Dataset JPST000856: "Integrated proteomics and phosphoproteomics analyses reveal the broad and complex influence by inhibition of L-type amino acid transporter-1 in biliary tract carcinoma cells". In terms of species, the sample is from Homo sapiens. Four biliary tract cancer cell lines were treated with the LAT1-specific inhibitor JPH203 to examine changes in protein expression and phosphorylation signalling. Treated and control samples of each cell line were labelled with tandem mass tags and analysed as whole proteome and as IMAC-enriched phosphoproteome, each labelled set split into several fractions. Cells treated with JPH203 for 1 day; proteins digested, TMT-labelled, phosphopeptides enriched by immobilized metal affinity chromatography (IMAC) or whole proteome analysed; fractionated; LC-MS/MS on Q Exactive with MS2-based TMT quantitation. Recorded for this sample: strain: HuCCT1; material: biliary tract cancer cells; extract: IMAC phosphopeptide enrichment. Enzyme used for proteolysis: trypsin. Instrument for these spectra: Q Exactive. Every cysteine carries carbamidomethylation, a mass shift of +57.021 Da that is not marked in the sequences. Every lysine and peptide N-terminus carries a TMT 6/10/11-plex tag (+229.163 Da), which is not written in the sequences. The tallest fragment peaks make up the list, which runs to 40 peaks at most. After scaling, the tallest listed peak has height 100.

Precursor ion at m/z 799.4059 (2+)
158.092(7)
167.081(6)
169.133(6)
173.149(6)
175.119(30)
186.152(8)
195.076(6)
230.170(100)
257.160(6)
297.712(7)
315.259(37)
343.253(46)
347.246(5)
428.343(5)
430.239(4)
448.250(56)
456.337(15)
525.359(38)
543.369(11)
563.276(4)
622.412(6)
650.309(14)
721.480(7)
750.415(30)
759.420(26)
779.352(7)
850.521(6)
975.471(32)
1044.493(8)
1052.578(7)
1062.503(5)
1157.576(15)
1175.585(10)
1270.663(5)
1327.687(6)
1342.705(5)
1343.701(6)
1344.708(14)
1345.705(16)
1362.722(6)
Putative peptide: IIS[+79.9663]PVESDSSVR [secure, 99%]
Modifications: phosphorylation on S3 | Calculated monoisotopic mass: 1596.7963 Da | Mass error: +0.6 ppm | Matched intensity: 76% | Bonds covered: 8 of 11 | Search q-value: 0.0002 | Protein match: Exophilin-5 (EXPH5, Q8NEV8) | Protein positions: 1160-1171 | Species: Homo sapiens | Order not shown by the fragments: P4-V5, S9-V11
Annotation: y1-NH3 = 158.092, y1 = 175.119, whole tag = 230.170, y2-NH3 = 257.160, a1 = 315.259, b1 = 343.253, a2 = 428.343, y4-H2O = 430.239, y4 = 448.250, b2 = 456.337, b3-H3PO4 = 525.359, y5 = 563.276, b4-H3PO4 = 622.412, y6 = 650.309, b5-H3PO4 = 721.480, p-H3PO4++ = 750.415, y7 = 779.352, b6-H3PO4 = 850.521, y9 = 975.471, y10-H3PO4 = 1044.493, b8-H3PO4 = 1052.578, y11-H3PO4 = 1157.576